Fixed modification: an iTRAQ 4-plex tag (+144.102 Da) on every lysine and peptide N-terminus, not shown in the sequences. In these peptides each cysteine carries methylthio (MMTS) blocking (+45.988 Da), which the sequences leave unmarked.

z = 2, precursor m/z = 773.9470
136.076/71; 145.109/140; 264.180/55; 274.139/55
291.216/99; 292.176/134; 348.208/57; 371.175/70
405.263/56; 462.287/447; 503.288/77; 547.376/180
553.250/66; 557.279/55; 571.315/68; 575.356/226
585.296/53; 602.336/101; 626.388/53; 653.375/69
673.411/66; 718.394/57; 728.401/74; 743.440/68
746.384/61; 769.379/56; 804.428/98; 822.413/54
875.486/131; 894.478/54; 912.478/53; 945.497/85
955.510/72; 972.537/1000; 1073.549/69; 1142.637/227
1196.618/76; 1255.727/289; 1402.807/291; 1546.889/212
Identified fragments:
| m/z | ion |
|---|---|
| 503.288 | y5 |
| 673.411 | y7 |
| 804.428 | y8 |
| 875.486 | y9 |
| 972.537 | y10 |
| 1142.637 | y12 |
| 1255.727 | y13 |
| 292.176 | b1 |
| 405.263 | b2 |
| 462.287 | b3 |
| 575.356 | b4 |
| 955.510 | y10-NH3 |
| 264.180 | a1 |
| 547.376 | a4 |
| 1546.889 | precursor |
| 371.175 | int PAMA |
| 557.279 | int PAMAVS |
| 145.109 | tag ion |
Rank 1: FLGLPAMAVSLAGR
Chance of being right: 99%
Mods: only the fixed ones
Elemental formula: C68[13C]3H119N18[15N]O17S
Calculated mass: 1545.8823 Da
Precursor error: -1.8 ppm
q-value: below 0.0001
Source protein: 5'-nucleotidase SurE (surE, A0A2W1K7Z8)
Residues: 116-129
Taxon: Acidithiobacillus ferrooxidans
Order not shown by the fragments: A8-V9, S10-R14

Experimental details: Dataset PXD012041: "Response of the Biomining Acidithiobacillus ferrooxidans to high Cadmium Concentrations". Sample from Acidithiobacillus ferrooxidans ATCC 53993. Conditions of this sample: strain: ATCC 53993; material: cells; itraq mix: control (114), adapted to 100 mM CdSO4 (115), 60 min shock in 75 mM CdSO4 (116). Protease used: trypsin. The instrument in this experiment was TripleTOF 5600.